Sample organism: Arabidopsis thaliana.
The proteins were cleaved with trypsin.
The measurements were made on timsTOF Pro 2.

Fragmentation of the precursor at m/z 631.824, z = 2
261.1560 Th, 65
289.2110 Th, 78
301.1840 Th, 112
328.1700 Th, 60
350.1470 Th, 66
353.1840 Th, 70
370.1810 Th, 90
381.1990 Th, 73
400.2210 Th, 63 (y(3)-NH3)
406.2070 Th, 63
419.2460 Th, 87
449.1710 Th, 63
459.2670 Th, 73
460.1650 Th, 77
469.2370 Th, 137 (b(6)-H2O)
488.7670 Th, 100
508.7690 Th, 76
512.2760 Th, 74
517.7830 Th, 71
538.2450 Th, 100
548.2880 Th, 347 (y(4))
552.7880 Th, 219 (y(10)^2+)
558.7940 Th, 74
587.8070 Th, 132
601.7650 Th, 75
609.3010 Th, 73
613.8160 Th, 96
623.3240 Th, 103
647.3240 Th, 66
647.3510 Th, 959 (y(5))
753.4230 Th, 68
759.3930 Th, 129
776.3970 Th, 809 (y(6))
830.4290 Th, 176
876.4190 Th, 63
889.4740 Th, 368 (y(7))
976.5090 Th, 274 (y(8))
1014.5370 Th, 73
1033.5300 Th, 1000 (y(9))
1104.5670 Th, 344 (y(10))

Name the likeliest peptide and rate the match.
#1 ASAGSLEVMELR - 99%

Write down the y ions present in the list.
y4, y5, y6, y7, y8, y9 and y10.